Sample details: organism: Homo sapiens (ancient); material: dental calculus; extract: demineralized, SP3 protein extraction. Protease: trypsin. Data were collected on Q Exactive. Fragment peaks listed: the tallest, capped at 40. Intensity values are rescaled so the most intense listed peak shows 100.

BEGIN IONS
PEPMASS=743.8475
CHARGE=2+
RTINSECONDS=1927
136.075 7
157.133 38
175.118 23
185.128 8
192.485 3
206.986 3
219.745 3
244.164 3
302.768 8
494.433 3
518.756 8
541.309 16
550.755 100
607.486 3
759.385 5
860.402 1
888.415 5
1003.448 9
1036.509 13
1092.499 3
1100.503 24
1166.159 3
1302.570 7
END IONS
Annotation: 157.133 [a2], 175.118 [y1], 185.128 [b2], 518.756 [y10-CH4SO++], 541.309 [y5], 550.755 [y10++], 759.385 [y7], 888.415 [y8], 1003.448 [y9], 1036.509 [y10-CH4SO], 1100.503 [y10], 1302.570 [y12]
First choice: AIDSPDEM(ox)APTAPR [0.99]
PTMs: oxidation on M8; Elemental formula: C61H99N17O24S; Calculated mass: 1485.6770 Da; Mass error: +2.3 ppm; Share of listed intensity explained: 86%; Cleavages seen: 7 of 13; Cleavage: one end was not made by the enzyme